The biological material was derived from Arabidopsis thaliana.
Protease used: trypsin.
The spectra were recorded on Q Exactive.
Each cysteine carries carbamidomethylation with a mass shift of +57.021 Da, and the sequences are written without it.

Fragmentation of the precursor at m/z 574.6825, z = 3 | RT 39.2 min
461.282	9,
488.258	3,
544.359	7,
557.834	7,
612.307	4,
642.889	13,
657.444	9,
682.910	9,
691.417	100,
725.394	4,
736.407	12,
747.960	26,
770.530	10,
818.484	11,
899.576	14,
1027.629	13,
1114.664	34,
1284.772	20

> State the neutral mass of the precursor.
Applying (m/z − 1.00728) × 3 yields 1721.026 Da.

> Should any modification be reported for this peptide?
The answer is no.

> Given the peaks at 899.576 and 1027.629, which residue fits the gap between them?
The two peaks differ by 128.053; this matches glutamine (Q), residue mass 128.059.

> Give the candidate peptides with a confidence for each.
VQLPGLSQELLQKLR - almost certain

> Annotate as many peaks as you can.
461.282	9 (y12^3),
488.258	3 (none),
544.359	7 (y4),
557.834	7 (y9^2),
612.307	4 (PGLSQE internal),
642.889	13 (y11^2),
657.444	9 (y5),
682.910	9 (none),
691.417	100 (y12^2),
725.394	4 (none),
736.407	12 (none),
747.960	26 (y13^2),
770.530	10 (y6),
818.484	11 (none),
899.576	14 (y7),
1027.629	13 (y8),
1114.664	34 (y9),
1284.772	20 (y11)